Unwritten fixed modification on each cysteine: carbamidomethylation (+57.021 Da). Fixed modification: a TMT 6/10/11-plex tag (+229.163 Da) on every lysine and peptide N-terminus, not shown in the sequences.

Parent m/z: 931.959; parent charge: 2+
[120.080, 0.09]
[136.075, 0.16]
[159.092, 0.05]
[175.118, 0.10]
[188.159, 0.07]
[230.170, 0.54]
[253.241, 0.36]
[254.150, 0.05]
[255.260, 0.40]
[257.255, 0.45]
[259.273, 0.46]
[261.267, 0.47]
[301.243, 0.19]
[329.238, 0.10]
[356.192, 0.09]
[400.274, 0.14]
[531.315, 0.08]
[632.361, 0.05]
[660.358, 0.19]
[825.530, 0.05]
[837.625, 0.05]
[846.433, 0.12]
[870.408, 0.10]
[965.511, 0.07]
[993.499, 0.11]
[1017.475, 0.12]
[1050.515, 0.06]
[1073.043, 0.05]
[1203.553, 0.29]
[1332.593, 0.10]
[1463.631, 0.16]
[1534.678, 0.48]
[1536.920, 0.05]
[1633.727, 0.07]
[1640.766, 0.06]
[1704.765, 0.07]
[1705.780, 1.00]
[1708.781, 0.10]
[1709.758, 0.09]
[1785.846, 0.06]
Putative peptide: VAMEWFGYYGGPTR
ID confidence: 0.99
Could also be: none close
Modified residues: only the fixed ones | Formula: C85[13C]4H124N19[15N]O22S | Calculated monoisotopic mass: 1861.9024 Da | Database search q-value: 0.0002 | Protein: 4-hydroxy-2-oxoglutarate aldolase, mitochondrial (MGAL_10B085521, A0A8B6FW84) | Position in protein: 170-183 | Observed mass: 1861.903 Da | Residues the ladder does not order: Y8-T13
Annotated peaks:
  175.118 y1 +R
  870.408 y8
  1017.475 y9 +F
  1203.553 y10 +W
  1332.593 y11 +E
  1463.631 y12 +M
  1534.678 y13 +A
  329.238 b1 +V
  400.274 b2 +A
  531.315 b3 +M
  660.358 b4 +E
  846.433 b5 +W
  993.499 b6 +F
  1050.515 b7 +G
  356.192 y3-NH3
  301.243 a1
  632.361 a4
  965.511 a6
  120.080 F immonium
  136.075 Y immonium
  159.092 W immonium
  230.170 tag ion

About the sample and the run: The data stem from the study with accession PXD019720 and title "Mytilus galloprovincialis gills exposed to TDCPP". Taxon: Mytilus galloprovincialis. Digestion of the proteins employed trypsin. Measured on LTQ Orbitrap Elite.